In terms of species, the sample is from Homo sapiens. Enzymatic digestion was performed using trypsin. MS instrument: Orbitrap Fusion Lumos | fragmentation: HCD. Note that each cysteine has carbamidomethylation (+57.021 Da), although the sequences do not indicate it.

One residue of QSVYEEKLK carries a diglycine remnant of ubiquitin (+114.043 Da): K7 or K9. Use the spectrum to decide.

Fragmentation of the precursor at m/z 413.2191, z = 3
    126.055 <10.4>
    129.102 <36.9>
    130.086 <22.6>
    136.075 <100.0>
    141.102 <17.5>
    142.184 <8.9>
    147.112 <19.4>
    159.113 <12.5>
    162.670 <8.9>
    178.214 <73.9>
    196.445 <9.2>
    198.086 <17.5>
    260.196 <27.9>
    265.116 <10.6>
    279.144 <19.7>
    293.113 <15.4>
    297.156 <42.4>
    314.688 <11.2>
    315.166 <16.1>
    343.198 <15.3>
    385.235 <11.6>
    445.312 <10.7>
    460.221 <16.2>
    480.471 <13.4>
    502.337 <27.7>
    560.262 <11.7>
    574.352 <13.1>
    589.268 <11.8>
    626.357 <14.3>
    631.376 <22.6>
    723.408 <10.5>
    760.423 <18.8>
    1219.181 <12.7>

On the basis of y1 at 147.112 and y2 at 260.196, the site that fits is K7, not K9. The location is K7: QSVYEEK(gg)LK.

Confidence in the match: 99%
Assigned peaks: 136.075 [immonium Y], 297.156 [b3-H2O], 129.102 [y1-H2O], 260.196 [y2], 502.337 [y3], 631.376 [y4], 130.086 [y1-NH3], 147.112 [y1], 760.423 [y5], 198.086 [b2-H2O], 460.221 [b4-H2O], 315.166 [b3], 293.113 [internal YE], 265.116 [internal YE-CO]